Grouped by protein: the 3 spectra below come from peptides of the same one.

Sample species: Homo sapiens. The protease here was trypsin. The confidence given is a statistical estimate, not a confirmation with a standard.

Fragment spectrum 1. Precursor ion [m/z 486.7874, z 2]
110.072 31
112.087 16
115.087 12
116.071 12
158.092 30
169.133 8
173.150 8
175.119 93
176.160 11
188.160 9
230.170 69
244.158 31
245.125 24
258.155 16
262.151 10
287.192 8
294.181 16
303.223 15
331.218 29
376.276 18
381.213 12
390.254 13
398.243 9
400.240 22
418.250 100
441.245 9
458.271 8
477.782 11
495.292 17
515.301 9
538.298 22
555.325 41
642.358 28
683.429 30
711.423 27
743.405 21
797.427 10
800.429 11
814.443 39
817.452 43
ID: (tmt)-TSPPVSR
Probability: 95%
Peak identities:
y1 +R: 175.119
y2 +S: 262.151
y4 +PV: 458.271
y5 +P: 555.325
y6 +S: 642.358
b1 +(tmt)-T: 331.218
b2 +S: 418.250
b3 +P: 515.301
b5 +PV: 711.423
y1-NH3: 158.092
y2-NH3: 245.125
y4-NH3: 441.245
y5-NH3: 538.298
b2-H2O: 400.240
a1: 303.223
a2: 390.254
a5: 683.429
prec-H2O++: 477.782
int PPV: 294.181
int SPPV: 381.213
imm R-NH3: 112.087
whole tag: 230.170

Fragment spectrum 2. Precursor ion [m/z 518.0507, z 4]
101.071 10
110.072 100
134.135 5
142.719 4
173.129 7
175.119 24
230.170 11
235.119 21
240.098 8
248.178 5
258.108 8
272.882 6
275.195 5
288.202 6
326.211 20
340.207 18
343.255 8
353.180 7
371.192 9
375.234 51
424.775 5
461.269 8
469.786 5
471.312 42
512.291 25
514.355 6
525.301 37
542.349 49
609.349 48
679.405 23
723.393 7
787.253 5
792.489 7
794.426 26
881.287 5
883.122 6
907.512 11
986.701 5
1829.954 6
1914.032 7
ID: (tmt)-LQAHLEQLLANPHSLR
Probability: 99%
Peak identities:
y1 +R: 175.119
y2 +L: 288.202
y3 +S: 375.234
y4 +H: 512.291
y5 +P: 609.349
y6 +N: 723.393
y7 +A: 794.426
y8 +L: 907.512
b1 +(tmt)-L: 343.255
b2 +Q: 471.312
b3 +A: 542.349
b4 +H: 679.405
b4++: 340.207
b5 +L: 792.489
b6++ +E: 461.269
b7++ +Q: 525.301
a3: 514.355
int PH: 235.119
int EQ-H2O: 240.098
int EQ: 258.108
int LEQ-H2O: 353.180
int LEQ: 371.192
imm Q: 101.071
imm H: 110.072
whole tag: 230.170

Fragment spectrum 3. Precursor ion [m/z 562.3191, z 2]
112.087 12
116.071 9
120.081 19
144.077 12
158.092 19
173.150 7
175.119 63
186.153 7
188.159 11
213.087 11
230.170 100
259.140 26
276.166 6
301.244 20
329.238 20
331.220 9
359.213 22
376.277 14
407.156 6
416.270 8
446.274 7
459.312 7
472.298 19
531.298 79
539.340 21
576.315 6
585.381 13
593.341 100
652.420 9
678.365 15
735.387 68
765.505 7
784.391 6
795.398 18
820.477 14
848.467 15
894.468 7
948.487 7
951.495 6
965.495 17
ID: (tmt)-VSDFGLTR
Probability: 99%
Peak identities:
y1 +R: 175.119
y2 +T: 276.166
y4 +GL: 446.274
y5 +F: 593.341
y7 +SD: 795.398
b1 +(tmt)-V: 329.238
b2 +S: 416.270
b3 +D: 531.298
b4 +F: 678.365
b5 +G: 735.387
b6 +L: 848.467
y1-NH3: 158.092
y2-NH3: 259.140
y5-NH3: 576.315
a1: 301.244
a6: 820.477
int SDFG: 407.156
imm R-NH3: 112.087
imm F: 120.081
whole tag: 230.170

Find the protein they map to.
Ephrin type-A receptor 1 (EPHA1, P21709).

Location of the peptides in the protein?
TSPPVSR (535-541), VSDFGLTR (765-772), LQAHLEQLLANPHSLR (876-891).

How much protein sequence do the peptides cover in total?
Sequence coverage: 31/976 residues, 3%.